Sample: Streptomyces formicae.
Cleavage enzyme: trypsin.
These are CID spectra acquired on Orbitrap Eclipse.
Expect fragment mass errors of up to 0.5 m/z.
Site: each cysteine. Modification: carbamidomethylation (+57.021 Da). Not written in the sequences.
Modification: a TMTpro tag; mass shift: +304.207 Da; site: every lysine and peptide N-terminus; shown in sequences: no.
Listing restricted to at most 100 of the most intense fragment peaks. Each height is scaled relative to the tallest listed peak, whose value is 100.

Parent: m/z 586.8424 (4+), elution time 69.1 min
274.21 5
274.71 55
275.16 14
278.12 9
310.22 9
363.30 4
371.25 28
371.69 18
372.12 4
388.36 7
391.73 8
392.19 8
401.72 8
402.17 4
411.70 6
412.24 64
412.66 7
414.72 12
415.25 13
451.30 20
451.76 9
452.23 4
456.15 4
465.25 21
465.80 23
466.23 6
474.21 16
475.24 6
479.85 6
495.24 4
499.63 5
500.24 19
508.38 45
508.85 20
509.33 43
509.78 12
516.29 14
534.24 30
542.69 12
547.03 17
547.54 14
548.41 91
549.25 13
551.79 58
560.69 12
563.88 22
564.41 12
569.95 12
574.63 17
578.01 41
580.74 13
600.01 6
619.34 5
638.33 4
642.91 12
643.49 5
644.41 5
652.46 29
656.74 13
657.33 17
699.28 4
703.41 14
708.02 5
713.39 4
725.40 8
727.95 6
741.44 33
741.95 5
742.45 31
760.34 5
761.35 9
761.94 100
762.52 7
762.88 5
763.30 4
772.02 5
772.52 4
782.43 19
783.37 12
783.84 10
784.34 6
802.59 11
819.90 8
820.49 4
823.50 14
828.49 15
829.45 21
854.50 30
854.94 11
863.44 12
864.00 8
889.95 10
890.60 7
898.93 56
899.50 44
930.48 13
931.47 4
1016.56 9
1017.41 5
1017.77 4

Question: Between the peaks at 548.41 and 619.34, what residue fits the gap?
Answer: gap=70.93; residue=alanine (A); residue mass=71.04

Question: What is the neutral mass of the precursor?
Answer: From (m/z − 1.00728) × 4 we get 2343.340 Da.

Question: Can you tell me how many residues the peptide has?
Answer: Residue count: 17.

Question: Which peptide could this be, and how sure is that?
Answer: LLGDVQTGTLHQASAPK, probability 99%

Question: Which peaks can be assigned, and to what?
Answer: 451.30 is y1, 548.41 is y2, 274.71 is y2^2, 619.34 is y3, 657.33 is y10^2, 708.02 is y11^2, 772.02 is y12^2, 703.41 is b4, 802.59 is b5, 930.48 is b6, 819.90 is b13^2, 863.44 is b14^2, 898.93 is b15^2, 854.50 is b14-18^2, 549.25 is y2 M+1, 931.47 is b6 M+1

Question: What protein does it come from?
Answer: DNA polymerase III epsilon subunit (KY5_2824, A0A291Q889), residues 298 to 314.

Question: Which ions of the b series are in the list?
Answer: b4, b5, b6, b13, b14 and b15.

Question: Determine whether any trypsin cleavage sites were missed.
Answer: None were missed.

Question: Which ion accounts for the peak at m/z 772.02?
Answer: Ion y12^2 is the peak at m/z 772.02: the last 12 residues (QTGTLHQASAPK), charge 2+.